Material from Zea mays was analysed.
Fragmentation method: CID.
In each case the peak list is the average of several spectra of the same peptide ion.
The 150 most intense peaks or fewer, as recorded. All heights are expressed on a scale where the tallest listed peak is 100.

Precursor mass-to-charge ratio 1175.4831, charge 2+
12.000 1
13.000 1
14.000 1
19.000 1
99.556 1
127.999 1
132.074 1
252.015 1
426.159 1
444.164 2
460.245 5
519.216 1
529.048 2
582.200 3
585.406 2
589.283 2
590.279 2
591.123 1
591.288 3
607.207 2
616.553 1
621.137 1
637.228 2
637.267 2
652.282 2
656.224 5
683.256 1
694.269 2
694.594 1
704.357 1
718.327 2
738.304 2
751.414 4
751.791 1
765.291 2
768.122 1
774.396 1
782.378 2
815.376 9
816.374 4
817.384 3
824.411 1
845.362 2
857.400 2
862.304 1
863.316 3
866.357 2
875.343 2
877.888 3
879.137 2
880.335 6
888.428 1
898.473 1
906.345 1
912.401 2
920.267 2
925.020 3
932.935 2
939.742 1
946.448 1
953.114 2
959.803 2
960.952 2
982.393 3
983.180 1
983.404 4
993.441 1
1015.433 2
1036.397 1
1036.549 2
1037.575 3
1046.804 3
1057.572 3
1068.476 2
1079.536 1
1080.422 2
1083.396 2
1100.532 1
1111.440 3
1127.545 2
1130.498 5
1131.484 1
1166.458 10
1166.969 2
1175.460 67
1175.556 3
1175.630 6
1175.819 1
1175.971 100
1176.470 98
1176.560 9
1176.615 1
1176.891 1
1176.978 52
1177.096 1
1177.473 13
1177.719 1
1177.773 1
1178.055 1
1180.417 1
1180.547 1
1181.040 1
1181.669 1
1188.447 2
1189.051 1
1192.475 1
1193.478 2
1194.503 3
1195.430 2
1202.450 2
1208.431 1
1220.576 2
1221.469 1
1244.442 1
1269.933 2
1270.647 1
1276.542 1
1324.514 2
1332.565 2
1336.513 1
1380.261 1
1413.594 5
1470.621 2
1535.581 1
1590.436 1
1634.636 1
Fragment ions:
- 460.245: y4
- 589.283: y5
- 718.327: y6
- 815.376: y7
- 1015.433: y9
- 1130.498: y10
- 1413.594: y13
- 1470.621: y14
- 982.393: y19^2
- 444.164: b5
- 765.291: b8
- 880.335: b9
- 1535.581: b16
- 426.159: b5-H2O
- 862.304: b9-H2O
- 1202.450: b13-H2O
- 1166.458: precursor-H2O^2
- 1175.460: precursor^2
- 816.374: y7 iso1
- 817.384: y7 iso2
- 1131.484: y10 iso1
- 1166.969: precursor-H2O^2 iso1
Peptide candidates:
1) EADAGSSFDGPGEDEAPEEEGVR 0.99
Modified residues: none
Formula: C95H140N26O44
Calculated mass: 2348.9517 Da
Stretches of unproven order: E1-A4, S6-F8, P11-E13, E15-A16, E20-R23